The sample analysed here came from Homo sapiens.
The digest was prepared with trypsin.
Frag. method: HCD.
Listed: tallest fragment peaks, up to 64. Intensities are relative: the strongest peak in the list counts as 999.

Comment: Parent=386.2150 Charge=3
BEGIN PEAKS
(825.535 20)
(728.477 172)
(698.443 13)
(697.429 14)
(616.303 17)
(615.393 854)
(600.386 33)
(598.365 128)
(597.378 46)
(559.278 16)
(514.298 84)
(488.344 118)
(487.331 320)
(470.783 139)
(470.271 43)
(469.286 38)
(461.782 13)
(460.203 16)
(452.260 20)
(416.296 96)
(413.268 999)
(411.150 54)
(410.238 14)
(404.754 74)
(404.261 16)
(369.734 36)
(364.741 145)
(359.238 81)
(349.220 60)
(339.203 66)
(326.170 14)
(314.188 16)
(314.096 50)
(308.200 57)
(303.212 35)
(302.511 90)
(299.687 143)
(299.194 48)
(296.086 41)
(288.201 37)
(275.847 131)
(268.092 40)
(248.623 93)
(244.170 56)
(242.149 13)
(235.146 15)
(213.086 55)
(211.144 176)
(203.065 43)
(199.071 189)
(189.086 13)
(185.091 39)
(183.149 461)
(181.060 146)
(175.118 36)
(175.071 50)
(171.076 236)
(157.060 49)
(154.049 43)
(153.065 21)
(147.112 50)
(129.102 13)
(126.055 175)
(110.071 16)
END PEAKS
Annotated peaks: 147.112 (y1+) | 303.212 (y2+) | 416.296 (y3+) | 487.331 (y4+) | 244.170 (y4++) | 615.393 (y5+) | 308.200 (y5++) | 728.477 (y6+) | 364.741 (y6++) | 825.535 (y7+) | 413.268 (y7++) | 275.847 (y7+++) | 470.783 (y8++) | 314.188 (y8+++) | 514.298 (y9++) | 129.102 (y1-H2O+) | 598.365 (y5-NH3+) | 299.687 (y5-NH3++) | 404.754 (y7-NH3++) | 461.782 (y8-H2O++) | 199.071 (b2-H2O+) | 314.096 (b3-H2O+) | 411.150 (b4-H2O+) | 189.086 (a2+) | 175.071 (internal SD-CO) | 183.149 (internal PI-CO) | 185.091 (internal DP-CO) | 203.065 (internal SD) | 211.144 (internal PI) | 213.086 (internal DP) | 242.149 (internal IQ) | 326.170 (internal DPI) | 339.203 (internal PIQ) | 410.238 (internal PIQA) | 469.286 (internal QALR)
Top candidate: ESDPIQALRK (confidence 99%)
Molecular formula: C49H85N15O17 | Precursor error: -1.4 ppm | Bonds covered: 9 of 9 | Observed mass: 1155.623 Da